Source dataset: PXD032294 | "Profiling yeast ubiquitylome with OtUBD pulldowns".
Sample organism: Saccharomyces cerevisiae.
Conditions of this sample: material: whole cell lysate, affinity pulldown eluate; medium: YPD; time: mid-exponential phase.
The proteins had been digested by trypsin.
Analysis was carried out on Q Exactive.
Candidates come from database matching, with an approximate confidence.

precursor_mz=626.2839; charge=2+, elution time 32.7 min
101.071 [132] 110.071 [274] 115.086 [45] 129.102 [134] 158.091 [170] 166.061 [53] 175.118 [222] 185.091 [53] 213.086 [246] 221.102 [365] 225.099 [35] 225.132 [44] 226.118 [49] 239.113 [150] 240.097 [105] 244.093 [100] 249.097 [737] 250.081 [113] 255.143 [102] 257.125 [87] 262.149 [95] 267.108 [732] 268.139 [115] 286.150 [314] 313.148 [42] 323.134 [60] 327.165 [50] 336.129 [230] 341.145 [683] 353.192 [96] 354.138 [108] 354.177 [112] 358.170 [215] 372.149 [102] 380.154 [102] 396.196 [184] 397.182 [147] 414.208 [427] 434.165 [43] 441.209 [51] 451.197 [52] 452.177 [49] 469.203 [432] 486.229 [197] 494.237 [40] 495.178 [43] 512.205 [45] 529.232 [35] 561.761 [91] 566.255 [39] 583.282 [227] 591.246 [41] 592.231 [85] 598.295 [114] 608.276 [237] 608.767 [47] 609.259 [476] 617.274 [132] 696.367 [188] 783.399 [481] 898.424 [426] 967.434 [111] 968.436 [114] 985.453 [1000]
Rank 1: EHSN[+0.9840]SGTYISR [almost certain, 99%]
Mods: deamidation on N4; Precursor mass error: +0.4 ppm; Intensity explained: 44%; Backbone bonds with an ion: 7 of 10; Precursor neutral mass: 1250.553 Da; Stretches of unproven order: G6-I9
Peak annotations: imm. H = 110.071 | y1-NH3 = 158.091 | y1 = 175.118 | int HS = 225.099 | a2 = 239.113 | b2-H2O = 249.097 | y2 = 262.149 | b2 = 267.108 | b3-H2O = 336.129 | b3 = 354.138 | y10++ = 561.761 | precursor-H2O++ = 617.274 | y6 = 696.367 | y7 = 783.399 | y8 = 898.424 | y9-NH3 = 968.436 | y9 = 985.453